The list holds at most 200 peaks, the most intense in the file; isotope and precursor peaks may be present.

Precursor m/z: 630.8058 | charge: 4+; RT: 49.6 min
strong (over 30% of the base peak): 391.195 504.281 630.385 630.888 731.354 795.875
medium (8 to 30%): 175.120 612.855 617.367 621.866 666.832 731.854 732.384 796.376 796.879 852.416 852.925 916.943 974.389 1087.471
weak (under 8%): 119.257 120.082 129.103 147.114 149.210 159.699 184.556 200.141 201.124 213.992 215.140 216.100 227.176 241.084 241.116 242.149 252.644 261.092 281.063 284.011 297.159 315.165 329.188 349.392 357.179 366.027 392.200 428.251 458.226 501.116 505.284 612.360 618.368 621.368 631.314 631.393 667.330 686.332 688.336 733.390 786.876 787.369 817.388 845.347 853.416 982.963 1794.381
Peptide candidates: {"VSQLEMELEEERNNSDLLSER": "99%"}
Calculated mass: 2519.1810 Da; Matched intensity: 61%; Organism: Homo sapiens; Order taken from the database: V1-Q3, E5-M6, E11-S15, S19-E20
Peak annotations:
175.12: y1
201.12: internal LS
216.10: internal SQ
227.18: internal LL
242.15: internal QL
252.64: y4^2
261.09: internal EM
297.16: b3-H2O
315.17: b3
391.20: y3
392.20: y3+i
428.25: b4
458.23: y8-H2O^2
504.28: y4
505.28: y4+i
617.37: y5
618.37: y5+i
666.83: y11^2
667.33: y11^2+i
688.34: b6
731.35: y12^2
731.85: y12^2+i
732.38: y6
733.39: y6+i
786.88: y13-H2O^2
787.37: y13-NH3^2
795.88: y13^2
796.38: y13^2+i
796.88: y13^2+2i
817.39: b7
852.42: y14^2
852.93: y14^2+i
916.94: y15^2

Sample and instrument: Taxonomy: Homo sapiens. Digestion was done with trypsin. For these spectra the fragmentation method was HCD.